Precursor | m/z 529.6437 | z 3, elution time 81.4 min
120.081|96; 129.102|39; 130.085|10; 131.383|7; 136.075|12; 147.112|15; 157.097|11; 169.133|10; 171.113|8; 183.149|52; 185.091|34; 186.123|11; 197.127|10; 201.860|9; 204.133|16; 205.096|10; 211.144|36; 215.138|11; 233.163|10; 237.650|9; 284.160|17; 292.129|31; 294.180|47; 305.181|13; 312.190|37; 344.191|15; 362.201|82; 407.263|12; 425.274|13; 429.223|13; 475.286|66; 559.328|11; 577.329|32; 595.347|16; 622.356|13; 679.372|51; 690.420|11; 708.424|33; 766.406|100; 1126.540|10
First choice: SPVPITLLSGFLGTGK
Est. probability: 0.99
Share of listed intensity explained: 92% | Neutral mass: 1585.909 Da
Peaks accounted for: 120.081: imm F; 129.102: y1-18; 130.085: y1-17; 147.112: y1; 157.097: a2; 169.133: int. PV-28; 171.113: int. LG; 183.149: int. PI-28; 185.091: b2; 186.123: y2-18; 197.127: int. PV; 204.133: y2; 205.096: int. GF; 211.144: int. PI; 215.138: int. IT; 284.160: b3; 292.129: int. SGF; 294.180: int. PVP; 305.181: y3; 312.190: int. PIT; 344.191: y4-18; 362.201: y4; 407.263: int. PVPI; 425.274: int. PITL; 475.286: y5; 577.329: b6-18; 595.347: b6; 622.356: y6; 679.372: y7; 690.420: b7-18; 708.424: b7; 766.406: y8

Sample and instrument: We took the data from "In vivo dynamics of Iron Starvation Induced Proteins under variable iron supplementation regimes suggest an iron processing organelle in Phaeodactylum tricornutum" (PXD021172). Organism: Phaeodactylum tricornutum. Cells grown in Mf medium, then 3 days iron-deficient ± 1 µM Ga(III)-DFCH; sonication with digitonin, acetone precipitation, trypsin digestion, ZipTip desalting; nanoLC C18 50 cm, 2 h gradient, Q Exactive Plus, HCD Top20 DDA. Conditions of this sample: material: cells. Proteins were cut into peptides with trypsin. Instrument = Q Exactive Plus.